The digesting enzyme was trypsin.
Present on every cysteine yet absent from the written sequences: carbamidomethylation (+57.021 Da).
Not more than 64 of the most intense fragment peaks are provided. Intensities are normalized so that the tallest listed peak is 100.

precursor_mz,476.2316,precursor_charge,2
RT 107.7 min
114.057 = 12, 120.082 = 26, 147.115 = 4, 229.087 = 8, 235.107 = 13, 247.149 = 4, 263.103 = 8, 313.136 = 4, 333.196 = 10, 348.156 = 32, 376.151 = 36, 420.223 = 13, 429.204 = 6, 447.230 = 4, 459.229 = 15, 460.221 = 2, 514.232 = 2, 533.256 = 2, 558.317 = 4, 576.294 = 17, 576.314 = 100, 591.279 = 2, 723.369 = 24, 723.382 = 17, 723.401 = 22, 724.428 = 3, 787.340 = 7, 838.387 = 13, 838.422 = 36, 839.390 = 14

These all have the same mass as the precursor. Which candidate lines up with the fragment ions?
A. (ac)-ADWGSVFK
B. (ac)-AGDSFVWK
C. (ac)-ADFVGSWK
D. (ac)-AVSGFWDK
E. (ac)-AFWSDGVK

Candidate C, (ac)-ADFVGSWK. The b and y ions that match come to 3 for A, 3 for B, 7 for C, 2 for D and 2 for E.

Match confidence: confident, 99%
Matched peaks:
y_1+ 147.12
y_2+ 333.20
y_3+ 420.22
y_5+ 576.31
y_6+ 723.38
y_7+ 838.42
b_3+ 376.15
y_4-H2O+ 459.23
y_4-NH3+ 460.22
b_5-H2O+ 514.23
b_7-H2O+ 787.34
a_3+ 348.16
int. DF-CO 235.11
int. DF 263.10
imm. F 120.08